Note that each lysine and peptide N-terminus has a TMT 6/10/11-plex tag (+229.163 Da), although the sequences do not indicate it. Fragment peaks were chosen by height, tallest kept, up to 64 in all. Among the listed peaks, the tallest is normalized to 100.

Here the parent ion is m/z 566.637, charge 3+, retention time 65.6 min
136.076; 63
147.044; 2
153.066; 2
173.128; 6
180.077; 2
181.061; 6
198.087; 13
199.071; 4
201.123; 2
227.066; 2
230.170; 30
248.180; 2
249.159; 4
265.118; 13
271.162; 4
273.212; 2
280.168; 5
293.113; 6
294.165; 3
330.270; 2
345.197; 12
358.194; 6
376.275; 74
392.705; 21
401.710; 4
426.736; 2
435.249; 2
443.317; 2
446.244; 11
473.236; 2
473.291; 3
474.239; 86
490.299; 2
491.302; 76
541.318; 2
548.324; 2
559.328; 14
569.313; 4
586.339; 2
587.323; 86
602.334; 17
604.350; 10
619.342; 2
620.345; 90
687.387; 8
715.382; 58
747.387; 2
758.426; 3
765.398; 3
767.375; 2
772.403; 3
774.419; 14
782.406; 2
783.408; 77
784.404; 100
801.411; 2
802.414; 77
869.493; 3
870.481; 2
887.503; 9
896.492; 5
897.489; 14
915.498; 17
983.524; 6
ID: DEIQSLYEDK [99%]
Modified residues: only the fixed ones; Monoisotopic mass: 1696.8925 Da; Matched intensity: 88%; Backbone bonds with an ion: 9 of 9; Precursor neutral mass: 1696.889 Da; Order taken from the database: none
Peak labels: 376.275: y1; 491.302: y2; 620.345: y3; 783.408: y4; 896.492: y5; 983.524: y6; 345.197: b1; 474.239: b2; 587.323: b3; 715.382: b4; 802.414: b5; 915.498: b6; 473.291: y2-H2O; 602.334: y3-H2O; 765.398: y4-H2O; 569.313: b3-H2O; 784.404: b5-H2O; 897.489: b6-H2O; 446.244: a2; 559.328: a3; 687.387: a4; 774.419: a5; 887.503: a6; 173.128: SL-CO internal; 201.123: SL internal; 265.118: YE-CO internal; 293.113: YE internal; 136.076: imm Y; 230.170: intact tag

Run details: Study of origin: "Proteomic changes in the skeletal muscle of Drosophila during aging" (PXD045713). The sample originates from Drosophila melanogaster. Experimental condition: run type: fraction series; strain: w1118; material: thorax (skeletal muscle), male; mixed conditions: age 1 week and 8 weeks; fraction: 2. Proteins were cut into peptides with trypsin. Which instrument and fragmentation? Orbitrap Fusion and HCD.